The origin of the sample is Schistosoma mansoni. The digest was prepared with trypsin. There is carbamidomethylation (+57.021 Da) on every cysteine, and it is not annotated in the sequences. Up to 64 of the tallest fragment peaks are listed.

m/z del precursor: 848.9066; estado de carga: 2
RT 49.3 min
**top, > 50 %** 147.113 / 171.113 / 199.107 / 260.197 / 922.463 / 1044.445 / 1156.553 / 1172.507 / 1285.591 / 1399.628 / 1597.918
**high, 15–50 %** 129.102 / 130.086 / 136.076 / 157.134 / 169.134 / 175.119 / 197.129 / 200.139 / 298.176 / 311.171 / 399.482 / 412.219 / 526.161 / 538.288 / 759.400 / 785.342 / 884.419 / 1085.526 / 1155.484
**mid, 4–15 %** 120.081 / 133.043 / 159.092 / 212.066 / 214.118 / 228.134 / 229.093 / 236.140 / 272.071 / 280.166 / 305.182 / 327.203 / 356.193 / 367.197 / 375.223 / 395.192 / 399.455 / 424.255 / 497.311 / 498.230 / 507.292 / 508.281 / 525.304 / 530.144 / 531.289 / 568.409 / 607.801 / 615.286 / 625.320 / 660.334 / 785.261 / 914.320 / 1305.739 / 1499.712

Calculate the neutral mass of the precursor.
The m/z less the proton mass (1.00728), all multiplied by 2, is 1695.799 Da.

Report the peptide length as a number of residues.
Residue count: 14.

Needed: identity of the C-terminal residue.
It is lysine (K).

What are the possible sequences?
TPVNLQCVCSYDIK
Conf.: 99%

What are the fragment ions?
1399.63: y11
1044.45: y8
1285.59: y10
260.20: y2
147.11: y1
1172.51: y9
171.11: a2
199.11: b2
412.22: b4
1155.48: y9-NH3
129.10: y1-H2O
311.17: int(PVN)
169.13: int(PV-CO)
130.09: y1-NH3
526.16: int(CSYD)
197.13: int(PV)
884.42: y7
136.08: immonium Y
298.18: b3
200.14: int(NL-CO)
538.29: y4
497.31: a5
525.30: b5
395.19: b4-NH3
280.17: b3-H2O
625.32: y5
214.12: int(VN)
508.28: b5-NH3
375.22: y3
424.26: int(PVNL)
507.29: b5-H2O
356.19: int(NLQ)
327.20: int(VNL)
133.04: immonium C(cam)
228.13: int(NL)